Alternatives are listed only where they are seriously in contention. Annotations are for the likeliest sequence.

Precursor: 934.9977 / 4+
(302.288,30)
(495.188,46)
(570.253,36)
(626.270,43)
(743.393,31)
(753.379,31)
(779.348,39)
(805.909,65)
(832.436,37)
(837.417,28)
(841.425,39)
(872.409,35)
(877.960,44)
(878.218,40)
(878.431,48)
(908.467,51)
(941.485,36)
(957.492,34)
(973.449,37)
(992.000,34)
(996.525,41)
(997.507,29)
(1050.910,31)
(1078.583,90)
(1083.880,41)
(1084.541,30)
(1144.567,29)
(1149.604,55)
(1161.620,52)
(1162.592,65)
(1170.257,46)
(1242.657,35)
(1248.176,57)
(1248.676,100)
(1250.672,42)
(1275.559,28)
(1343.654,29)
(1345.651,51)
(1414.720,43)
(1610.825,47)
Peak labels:
1248.68 y26++ isotope
1248.18 y26++
1610.83 b34++
832.44 y26+++
570.25 b7-H2O
1242.66 b13
743.39 y16++
Peptide: SGGEGSIPPFTVLPSGVQITDIVAGDGPVADTGKGVTLK (60%) or another sequence or form (40%)

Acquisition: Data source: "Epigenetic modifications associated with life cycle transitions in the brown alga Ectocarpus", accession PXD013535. Species: Ectocarpus siliculosus. The sample: strain: Ec32; material: histones from isolated nuclei; extract: acid-extracted histones, SDS-PAGE gel band, protease digest. Proteins were cut into peptides with trypsin. Acquisition: HCD on Q Exactive HF-X.